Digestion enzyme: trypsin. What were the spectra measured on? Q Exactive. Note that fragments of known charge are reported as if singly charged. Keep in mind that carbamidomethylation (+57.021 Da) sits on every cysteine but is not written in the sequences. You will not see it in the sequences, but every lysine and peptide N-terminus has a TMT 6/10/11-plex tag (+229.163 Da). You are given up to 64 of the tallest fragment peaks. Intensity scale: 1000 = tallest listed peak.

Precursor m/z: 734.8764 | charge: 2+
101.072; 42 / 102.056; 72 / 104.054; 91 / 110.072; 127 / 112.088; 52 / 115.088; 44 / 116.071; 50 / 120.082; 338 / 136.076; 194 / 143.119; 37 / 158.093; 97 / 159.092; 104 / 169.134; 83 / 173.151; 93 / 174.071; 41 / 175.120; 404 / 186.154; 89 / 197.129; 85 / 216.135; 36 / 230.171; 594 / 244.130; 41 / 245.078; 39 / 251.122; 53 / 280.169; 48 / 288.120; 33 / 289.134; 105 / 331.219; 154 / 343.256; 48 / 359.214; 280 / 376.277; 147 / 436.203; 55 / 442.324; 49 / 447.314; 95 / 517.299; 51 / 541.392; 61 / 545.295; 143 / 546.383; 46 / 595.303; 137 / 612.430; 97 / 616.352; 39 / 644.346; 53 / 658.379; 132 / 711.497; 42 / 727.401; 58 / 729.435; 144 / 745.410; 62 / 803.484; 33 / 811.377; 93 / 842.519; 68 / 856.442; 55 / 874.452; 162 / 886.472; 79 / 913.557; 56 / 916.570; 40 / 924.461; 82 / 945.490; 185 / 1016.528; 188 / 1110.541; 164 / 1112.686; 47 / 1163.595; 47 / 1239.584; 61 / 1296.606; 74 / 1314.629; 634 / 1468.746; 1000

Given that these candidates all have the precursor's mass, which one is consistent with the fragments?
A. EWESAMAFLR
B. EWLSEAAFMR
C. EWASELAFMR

B
Ion types: b and y; matched: 5 for A, 13 for B and 8 for C.

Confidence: firm, 99%
Labelled peaks: {"175.12": "y1", "595.30": "y5", "811.38": "y7", "924.46": "y8", "1110.54": "y9", "359.21": "b1", "545.30": "b2", "658.38": "b3", "745.41": "b4", "874.45": "b5", "945.49": "b6", "1016.53": "b7", "1163.60": "b8", "158.09": "y1-NH3", "289.13": "y2-NH3", "436.20": "y3-NH3", "727.40": "b4-H2O", "856.44": "b5-H2O", "331.22": "a1", "517.30": "a2", "1468.75": "precursor", "288.12": "internal SEA", "102.06": "Imm-E", "104.05": "Imm-M", "112.09": "Imm-R-NH3", "120.08": "Imm-F", "159.09": "Imm-W", "230.17": "whole tag"}